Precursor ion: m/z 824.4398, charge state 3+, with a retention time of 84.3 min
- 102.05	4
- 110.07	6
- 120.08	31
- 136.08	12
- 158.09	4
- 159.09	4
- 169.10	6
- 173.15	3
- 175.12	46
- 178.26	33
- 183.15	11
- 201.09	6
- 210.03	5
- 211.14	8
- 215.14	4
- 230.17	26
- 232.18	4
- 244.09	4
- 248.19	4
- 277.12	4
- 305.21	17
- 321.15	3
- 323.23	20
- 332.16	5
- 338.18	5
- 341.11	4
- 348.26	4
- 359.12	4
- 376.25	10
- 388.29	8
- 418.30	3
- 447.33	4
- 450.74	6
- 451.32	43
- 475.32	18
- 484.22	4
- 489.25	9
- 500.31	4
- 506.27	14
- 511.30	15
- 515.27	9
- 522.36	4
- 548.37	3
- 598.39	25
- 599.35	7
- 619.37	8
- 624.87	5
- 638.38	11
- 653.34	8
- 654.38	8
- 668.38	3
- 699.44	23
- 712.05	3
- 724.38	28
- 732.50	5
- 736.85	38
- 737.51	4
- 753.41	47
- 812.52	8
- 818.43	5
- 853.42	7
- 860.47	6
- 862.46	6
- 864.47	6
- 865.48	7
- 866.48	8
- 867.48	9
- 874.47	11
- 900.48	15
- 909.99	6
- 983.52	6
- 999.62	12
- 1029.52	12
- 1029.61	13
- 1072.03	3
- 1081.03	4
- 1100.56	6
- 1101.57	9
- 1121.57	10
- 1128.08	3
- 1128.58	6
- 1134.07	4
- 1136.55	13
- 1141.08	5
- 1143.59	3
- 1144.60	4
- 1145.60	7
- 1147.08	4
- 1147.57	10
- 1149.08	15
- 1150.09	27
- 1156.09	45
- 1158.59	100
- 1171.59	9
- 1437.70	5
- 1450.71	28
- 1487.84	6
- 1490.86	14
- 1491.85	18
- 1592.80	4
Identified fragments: 175.12 (y1) | 338.18 (y2) | 506.27 (y4) | 653.34 (y5) | 724.38 (y6) | 853.42 (y7) | 1136.55 (y9) | 1450.71 (y12) | 737.51 (b1) | 511.30 (b3²⁺) | 624.87 (b5²⁺) | 668.38 (b6²⁺) | 874.47 (b9²⁺) | 909.99 (b10²⁺) | 983.52 (b11²⁺) | 158.09 (y1-NH3) | 321.15 (y2-NH3) | 489.25 (y4-NH3) | 818.43 (prec-H2O³⁺) | 332.16 (int(PAY)) | 484.22 (int(PWEA)) | 102.05 (Imm-E) | 120.08 (Imm-F) | 136.08 (Imm-Y) | 159.09 (Imm-W) | 305.21 (whole tag)
ID: [+304.2071]-K[+304.2071]FDLNSPWEAFPAYR with a sodium ion in place of a proton (+21.982 Da) (unlocalised)
Reliability: 0.90
Other contenders: nothing close
Protein match: NADH dehydrogenase [ubiquinone] iron-sulfur protein 3, mitochondrial (Ndufs3, Q9DCT2); Location: 231-245; Protein's organism: Mus musculus; Observed mass: 2470.298 Da

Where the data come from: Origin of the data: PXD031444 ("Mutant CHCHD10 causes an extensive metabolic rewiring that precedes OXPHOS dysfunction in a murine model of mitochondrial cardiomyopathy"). Taxon: Mus musculus. The study asks how mutant CHCHD10 drives metabolic rewiring and the mitochondrial integrated stress response in the heart before bioenergetic failure. Heart tissue from CHCHD10 knock-in mutant mice and wild-type controls was profiled by proteomics. Recorded for this sample: material: heart. The protease used was trypsin. Note that the data were acquired on Orbitrap Fusion Lumos with HCD fragmentation.